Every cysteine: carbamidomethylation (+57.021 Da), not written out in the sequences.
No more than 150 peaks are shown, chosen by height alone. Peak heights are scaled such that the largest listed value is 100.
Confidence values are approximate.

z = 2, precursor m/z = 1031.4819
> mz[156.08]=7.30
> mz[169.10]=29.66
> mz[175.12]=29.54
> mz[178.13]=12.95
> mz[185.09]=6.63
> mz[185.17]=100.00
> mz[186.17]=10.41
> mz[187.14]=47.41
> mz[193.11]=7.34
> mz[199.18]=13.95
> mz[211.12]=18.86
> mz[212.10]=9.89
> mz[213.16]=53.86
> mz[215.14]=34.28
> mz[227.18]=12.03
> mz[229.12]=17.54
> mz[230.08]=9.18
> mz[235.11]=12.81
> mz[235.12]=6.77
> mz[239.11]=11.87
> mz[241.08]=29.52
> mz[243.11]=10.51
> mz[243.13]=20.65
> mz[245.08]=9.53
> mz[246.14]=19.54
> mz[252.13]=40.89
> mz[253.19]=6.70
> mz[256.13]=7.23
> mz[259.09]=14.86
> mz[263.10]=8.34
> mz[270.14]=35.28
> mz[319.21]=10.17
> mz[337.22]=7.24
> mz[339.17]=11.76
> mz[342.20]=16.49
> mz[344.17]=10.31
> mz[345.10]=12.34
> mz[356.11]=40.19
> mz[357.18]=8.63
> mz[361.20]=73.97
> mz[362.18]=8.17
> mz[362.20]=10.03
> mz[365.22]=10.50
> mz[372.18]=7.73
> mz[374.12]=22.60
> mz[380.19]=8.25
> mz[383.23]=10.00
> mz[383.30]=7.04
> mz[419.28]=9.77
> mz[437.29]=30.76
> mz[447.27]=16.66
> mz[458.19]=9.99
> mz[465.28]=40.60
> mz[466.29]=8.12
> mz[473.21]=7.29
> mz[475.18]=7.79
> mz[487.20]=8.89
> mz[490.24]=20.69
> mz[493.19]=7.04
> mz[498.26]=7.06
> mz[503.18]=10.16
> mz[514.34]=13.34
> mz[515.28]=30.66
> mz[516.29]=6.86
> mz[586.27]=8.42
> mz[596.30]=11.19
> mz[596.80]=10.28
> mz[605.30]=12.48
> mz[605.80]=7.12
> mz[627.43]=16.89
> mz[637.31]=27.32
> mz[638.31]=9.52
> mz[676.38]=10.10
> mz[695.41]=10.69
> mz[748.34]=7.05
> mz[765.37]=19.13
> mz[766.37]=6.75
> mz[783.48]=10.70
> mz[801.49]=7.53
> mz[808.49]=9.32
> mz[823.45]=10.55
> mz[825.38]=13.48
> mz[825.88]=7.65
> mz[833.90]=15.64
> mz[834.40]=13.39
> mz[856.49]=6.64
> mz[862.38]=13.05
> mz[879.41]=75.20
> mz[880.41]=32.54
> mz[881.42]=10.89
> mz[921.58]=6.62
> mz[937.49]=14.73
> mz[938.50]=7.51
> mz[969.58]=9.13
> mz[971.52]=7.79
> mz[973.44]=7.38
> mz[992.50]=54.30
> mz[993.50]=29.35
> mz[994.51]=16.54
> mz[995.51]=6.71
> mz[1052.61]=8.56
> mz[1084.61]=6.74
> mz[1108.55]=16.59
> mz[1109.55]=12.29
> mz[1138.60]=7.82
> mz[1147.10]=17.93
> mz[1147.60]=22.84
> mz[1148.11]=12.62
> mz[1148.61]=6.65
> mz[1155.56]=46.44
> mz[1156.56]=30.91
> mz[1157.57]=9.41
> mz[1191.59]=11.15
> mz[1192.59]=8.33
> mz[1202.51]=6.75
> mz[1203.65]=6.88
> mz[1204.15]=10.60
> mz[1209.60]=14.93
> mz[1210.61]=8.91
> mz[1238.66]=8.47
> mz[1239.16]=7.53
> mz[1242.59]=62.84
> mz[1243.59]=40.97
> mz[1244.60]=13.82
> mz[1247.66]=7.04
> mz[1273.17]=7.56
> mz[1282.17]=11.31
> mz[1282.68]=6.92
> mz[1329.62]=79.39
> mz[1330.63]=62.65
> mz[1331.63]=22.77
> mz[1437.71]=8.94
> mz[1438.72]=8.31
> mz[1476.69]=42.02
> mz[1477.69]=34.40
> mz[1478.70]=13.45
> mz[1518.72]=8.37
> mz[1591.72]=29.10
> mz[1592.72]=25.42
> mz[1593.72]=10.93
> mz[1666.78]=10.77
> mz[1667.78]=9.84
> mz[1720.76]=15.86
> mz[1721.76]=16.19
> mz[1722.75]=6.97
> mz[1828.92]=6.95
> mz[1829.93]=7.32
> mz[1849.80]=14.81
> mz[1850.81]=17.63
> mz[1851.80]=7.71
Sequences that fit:
1. VIEEDFSSYINQFEWR: 0.99
PTMs: none; Monoisotopic mass: 2060.9480 Da; Precursor error: +0.6 ppm; Matched intensity: 57%; Cleavages seen: 14 of 15; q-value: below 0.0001; Protein's organism: Staphylococcus aureus
Peaks accounted for:
| m/z | ion |
|---|---|
| 175.12 | y1 |
| 361.20 | y2 |
| 490.24 | y3 |
| 637.31 | y4 |
| 765.37 | y5 |
| 879.41 | y6 |
| 992.50 | y7 |
| 1155.56 | y8 |
| 1242.59 | y9 |
| 1329.62 | y10 |
| 1476.69 | y11 |
| 1591.72 | y12 |
| 1720.76 | y13 |
| 1849.80 | y14 |
| 213.16 | b2 |
| 342.20 | b3 |
| 586.27 | b5 |
| 344.17 | y2-NH3 |
| 473.21 | y3-NH3 |
| 748.34 | y5-NH3 |
| 862.38 | y6-NH3 |
| 973.44 | y15-NH3(2+) |
| 185.17 | a2 |
| 215.14 | int IE-CO |
| 235.11 | int FS |
| 241.08 | int EE-H2O |
| 243.11 | int NQ |
| 243.13 | int IE |
| 245.08 | int ED |
| 259.09 | int EE |
| 263.10 | int DF |
| 356.11 | int EED-H2O |
| 372.18 | int IEE |
| 374.12 | int EED |
| 487.20 | int IEED |
| 186.17 | a2 isotope |
| 362.20 | y2 isotope |
| 638.31 | y4 isotope |
| 766.37 | y5 isotope |
| 880.41 | y6 isotope |
| 881.42 | y6 2nd isotope |
| 993.50 | y7 isotope |
| 994.51 | y7 2nd isotope |
| 995.51 | y7 3rd isotope |
| 1156.56 | y8 isotope |
| 1157.57 | y8 2nd isotope |
| 1243.59 | y9 isotope |
| 1244.60 | y9 2nd isotope |
| 1330.63 | y10 isotope |
| 1331.63 | y10 2nd isotope |
| 1477.69 | y11 isotope |
| 1478.70 | y11 2nd isotope |
| 1592.72 | y12 isotope |
| 1593.72 | y12 2nd isotope |
| 1721.76 | y13 isotope |
| 1722.75 | y13 2nd isotope |
| 1850.81 | y14 isotope |
| 1851.80 | y14 2nd isotope |

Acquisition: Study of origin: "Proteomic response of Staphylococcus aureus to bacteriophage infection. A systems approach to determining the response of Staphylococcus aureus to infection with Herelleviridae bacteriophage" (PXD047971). The sample analysed here came from Staphylococcus aureus. Sample conditions: strain: SA191REV (sequence type 239); material: cells; medium: LB. The enzyme used for digestion was trypsin. Measurements were performed with Q Exactive HF as the instrument.